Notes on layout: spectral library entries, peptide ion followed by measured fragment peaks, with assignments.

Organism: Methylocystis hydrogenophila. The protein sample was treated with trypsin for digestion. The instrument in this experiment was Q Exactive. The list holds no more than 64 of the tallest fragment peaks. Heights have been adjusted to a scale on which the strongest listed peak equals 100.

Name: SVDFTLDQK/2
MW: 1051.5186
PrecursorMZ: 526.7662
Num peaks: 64
84.045 1 imm(Q-NH3)
84.081 2 imm(K-NH3)
86.097 12 imm(L/I)
87.056 4
101.071 2 imm(Q)
102.055 2
110.072 5
114.092 4
120.081 5 imm(F)
127.087 2
129.102 4 y1-H2O
130.086 2 y1-NH3
136.076 3
143.118 1
145.097 1
147.113 3 y1
155.082 2
157.134 2
159.113 100 a2
171.113 1
172.072 2
173.092 1
175.119 3
187.108 23 b2
187.143 2 internal TL-CO
199.108 2
215.103 1 internal VD
215.139 2 internal TL
235.107 5 internal DF-CO
239.151 1
240.134 2
249.123 1 internal FT
257.161 5 y2-H2O
258.144 8 y2-NH3
263.103 3 internal DF
275.171 11 y2
285.156 1
302.135 10 b3
330.166 2 internal TLD
346.139 3 internal DFT-H2O
355.161 1
357.176 1 internal LDQ
364.150 4 internal DFT
390.199 8 y3
459.225 2
477.234 1 internal DFTL
503.283 5 y4
549.279 4
550.787 2
592.259 2
599.313 2
604.330 9 y5
662.357 2
668.347 1
733.386 1 y6-H2O
751.399 8 y6
767.412 1
825.390 2
848.412 2 y7-H2O
849.404 2 y7-NH3
866.425 30 y7
868.419 1
938.466 1
954.434 1
Assignment confidence: secure, 99%

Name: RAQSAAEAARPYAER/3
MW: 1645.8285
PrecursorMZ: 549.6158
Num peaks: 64
115.087 5
116.071 3
129.102 9
130.086 4
147.113 11
157.097 59
157.108 6 y1-H2O
158.092 4 y1-NH3
175.119 49 y1
185.092 29
185.165 6
211.119 5 b2-NH3
213.087 3
213.160 4
240.098 4
318.161 5 y5^2
335.175 9
387.698 4 y6-NH3^2
423.733 3
450.201 11
457.719 27
458.261 4
467.248 36 y8^2
492.769 4
497.248 5 b5-NH3
504.269 6
506.247 54
506.760 29
507.273 8
514.280 6
516.289 14
517.280 4
522.731 10
529.935 9
531.258 8
534.950 4
538.265 6 y4
540.757 5
543.614 16 precursor-H2O^3
543.942 82 precursor-NH3^3
585.309 11 b6
631.317 9
635.315 32 y5
646.322 6 y12^2
658.345 6
672.344 13 b13^2
686.356 4 a7
702.352 18
710.355 5 y13^2
714.353 29 b7
722.869 16
728.349 7 b14-NH3^2
736.866 49 b14^2
745.871 30 y14^2
774.389 5 y6-NH3
785.393 6 b8
794.401 14
816.397 5
817.380 15
845.425 5 y7-NH3
856.425 4 b9
887.434 15
914.433 100
916.463 6 y8-NH3
Assignment confidence: secure, 99%

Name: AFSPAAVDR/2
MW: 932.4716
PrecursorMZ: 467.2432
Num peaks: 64
70.066 60 imm(P)
72.081 29 imm(V)
74.061 7
84.045 8
84.081 15
86.097 73
88.040 15 imm(D)
104.053 6
110.072 46
120.081 90 imm(F)
129.066 6
129.102 34
130.087 9
133.061 34
136.076 8
139.086 6
141.102 10 internal PA-CO
147.113 12
157.097 18 internal SP-CO
157.134 5
167.082 7 internal SP-H2O
169.097 15 internal PA
175.119 53 y1
185.092 16 internal SP
187.072 5
191.118 100 a2
195.089 7
199.180 27
219.113 63 b2
226.082 6
227.066 10
235.108 6 internal FS
238.119 18 internal SPA-H2O
240.134 6 internal PAA
244.093 50
256.128 7 internal SPA
264.111 6
282.119 12
306.145 13 b3
310.114 21
313.666 5
314.674 95 y6^2
343.161 5
345.159 7
349.185 25 y7-H2O^2
358.191 15 y7^2
380.700 24
389.215 12 y3
391.691 6
406.211 10
409.212 8
453.219 8
458.212 11
460.251 43 y4
477.249 18
492.293 25
531.289 47 y5
590.334 25
623.334 35
628.342 73 y6
644.338 13 b7
689.402 23
708.334 16
715.373 59 y7
Assignment confidence: secure, 99%

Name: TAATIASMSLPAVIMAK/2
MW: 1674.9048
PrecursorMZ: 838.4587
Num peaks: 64
120.081 58
136.076 7
145.097 10 a2
159.091 7
169.097 7
173.092 26 b2
175.119 16
187.144 20
199.107 8
201.124 7 y2-NH3
215.139 14
226.119 12 b3-H2O
229.118 7
233.165 37
235.107 7
243.134 6
244.129 19 b3
261.160 12
268.166 15 internal PAV
327.167 48 b4-H2O
328.166 6
339.203 10
344.145 9
345.178 22 b4
349.190 10 y3
363.199 11
381.252 8 internal LPAV
398.203 7
412.256 7
415.182 23
422.241 7
434.235 15
440.250 26 b5-H2O
458.260 6 b5
462.276 15 y4
491.257 100
493.275 7
511.288 13 b6-H2O
590.325 82
703.412 17
729.435 52 y7
779.369 6
818.436 16
823.894 8
824.381 9
842.525 12 y8
862.422 11
863.429 11
878.435 11
897.423 12
929.549 34 y9
933.464 36
970.954 7
1012.476 11
1012.965 7
1021.477 10
1046.550 8
1060.591 19 y10
1061.579 7
1147.618 49 y11
1193.056 8
1218.657 59 y12
1323.620 11
1331.741 12 y13
Assignment confidence: secure, 99%

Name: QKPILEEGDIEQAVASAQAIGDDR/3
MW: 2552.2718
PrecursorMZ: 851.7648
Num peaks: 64
175.119 15 y1
200.102 8 internal QA
201.124 4
211.145 5 internal PI
239.151 14 b2-H2O
240.098 9 internal EQ-H2O
240.134 17 b2-NH3
243.135 6 internal LE
258.108 6 internal EQ
290.146 30 y2
299.170 4 internal QAV
311.135 5
405.174 6 y3
453.272 5 internal PILE
462.194 32 y4
496.759 3 b9-H2O^2
505.759 5 b9^2
526.214 5
544.227 6
575.278 21 y5
618.313 8 b11-NH3^2
626.826 5 b11^2
627.329 5 b11^2 M+1
635.337 7
646.317 33 y6
681.847 5 b12-H2O^2
682.341 8 b12-NH3^2
690.853 16 b12^2
691.345 8
692.394 5 b6-NH3
712.376 6
717.365 7 b13-H2O^2
717.866 16 b13-NH3^2
726.373 16 b13^2
754.363 6
756.367 5 y7-H2O
757.354 7 y7-NH3
774.372 33 y7
776.392 6
845.411 37 y8
869.482 6
914.436 4 y9-H2O
932.443 67 y9
985.462 7 y10-H2O
993.497 11 b9-NH3
996.488 4
1003.480 100 y10
1010.513 11 b9
1084.529 4 y11-H2O
1085.519 4 y11-NH3
1102.550 40 y11
1106.577 9 b10-NH3
1123.597 8 b10
1124.563 9
1173.583 20 y12
1195.573 6
1217.615 5
1235.610 8 b11-NH3
1252.647 11 b11
1301.650 5 y13
1431.683 3
1434.706 4 b13-NH3
1435.711 5 b13-NH3 M+1
1451.734 7 b13
Assignment confidence: secure, 99%

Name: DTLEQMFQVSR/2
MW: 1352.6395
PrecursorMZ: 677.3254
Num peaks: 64
101.071 6 imm(Q)
102.056 6 imm(E)
104.053 5 imm(M)
110.072 17
120.081 12 imm(F)
129.066 5
129.102 9
136.076 11
144.066 10
147.112 4
159.092 7
169.097 7
175.119 22 y1
183.150 6
185.165 5
187.144 8 internal TL-CO
189.087 28 a2
199.071 22 b2-H2O
201.124 9
204.135 5
205.118 6
215.139 17 internal TL
217.082 44 b2
240.098 8 internal EQ-H2O
243.134 28 internal LE
253.093 6
258.107 6 internal EQ
262.151 39 y2
283.144 12
284.162 13
311.138 16
312.156 65 b3-H2O
330.166 17 b3
361.219 27 y3
371.191 12 internal LEQ
391.702 7
407.174 5 internal QMF
424.221 6
431.212 5 a4
439.226 14 y7-H2O^2
441.197 5 b4-H2O
450.272 5
459.209 14 b4
472.251 5 y4-NH3
489.279 34 y4
499.234 9
587.270 6 b5
636.347 68 y5
645.336 33
650.385 5
703.350 5
718.311 5 b6
767.387 79 y6
782.394 10
877.436 5 y7-H2O
878.424 20 y7-NH3
895.446 100 y7
929.454 7
944.502 5
1006.481 10 y8-H2O
1007.471 9 y8-NH3
1024.488 83 y8
1042.547 5
1137.568 19 y9
Assignment confidence: secure, 99%